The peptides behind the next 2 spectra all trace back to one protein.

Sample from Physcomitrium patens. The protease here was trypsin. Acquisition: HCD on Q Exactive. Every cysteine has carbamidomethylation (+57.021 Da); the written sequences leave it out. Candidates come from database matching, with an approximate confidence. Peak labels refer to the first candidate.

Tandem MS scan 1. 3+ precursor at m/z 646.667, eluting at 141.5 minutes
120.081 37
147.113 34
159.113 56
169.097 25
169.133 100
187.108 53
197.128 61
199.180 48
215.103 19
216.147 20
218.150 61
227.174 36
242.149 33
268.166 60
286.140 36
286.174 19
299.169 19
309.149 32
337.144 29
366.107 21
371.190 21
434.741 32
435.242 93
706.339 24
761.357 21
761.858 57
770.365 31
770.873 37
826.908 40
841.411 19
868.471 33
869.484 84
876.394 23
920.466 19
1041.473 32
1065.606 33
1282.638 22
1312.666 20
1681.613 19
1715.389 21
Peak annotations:
| m/z | ion |
|---|---|
| 147.113 | y1 +K |
| 218.150 | y2 +A |
| 841.411 | y7 |
| 1041.473 | y9 +AE |
| 1282.638 | y11 +LQ |
| 706.339 | y12^2+ +E |
| 770.365 | y13^2+ +Q |
| 826.908 | y14^2+ +L |
| 187.108 | b2 +VS |
| 286.174 | b3 +V |
| 761.357 | y13-18^2+ |
| 761.858 | y13-17^2+ |
| 169.097 | b2-18 |
| 268.166 | b3-18 |
| 159.113 | a2 |
| 371.190 | int(LQE) |
| 770.873 | y13^2+ isotope |
ID: VSVLQELQAEHDELEAK - almost certain

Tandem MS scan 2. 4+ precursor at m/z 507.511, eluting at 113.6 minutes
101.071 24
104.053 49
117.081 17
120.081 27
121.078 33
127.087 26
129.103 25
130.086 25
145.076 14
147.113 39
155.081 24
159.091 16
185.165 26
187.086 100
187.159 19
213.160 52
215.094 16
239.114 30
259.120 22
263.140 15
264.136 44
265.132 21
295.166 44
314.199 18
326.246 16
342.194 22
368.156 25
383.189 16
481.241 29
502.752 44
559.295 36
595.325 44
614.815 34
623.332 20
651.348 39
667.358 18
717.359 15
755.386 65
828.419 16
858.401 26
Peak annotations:
| m/z | ion |
|---|---|
| 147.113 | y1 +K |
| 502.752 | y9^2+ |
| 559.295 | y10^2+ +I |
| 623.332 | y11^2+ +Q |
| 717.359 | y13^2+ +GM |
| 239.114 | b2 +TH |
| 368.156 | b3 +E |
| 481.241 | b4 +I |
| 651.348 | b6 +LG |
| 129.103 | y1-18 |
| 130.086 | y1-17 |
| 614.815 | y11-17^2+ |
| 101.071 | Q immonium |
| 104.053 | M immonium |
ID: THEILGMQITDRDEGALK - almost certain

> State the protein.
Uncharacterized protein (LOC112277494, A9TVZ4).

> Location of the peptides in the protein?
VSVLQELQAEHDELEAK (66-82), THEILGMQITDRDEGALK (149-166).

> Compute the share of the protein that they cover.
Covered residues: 35/393 (9%).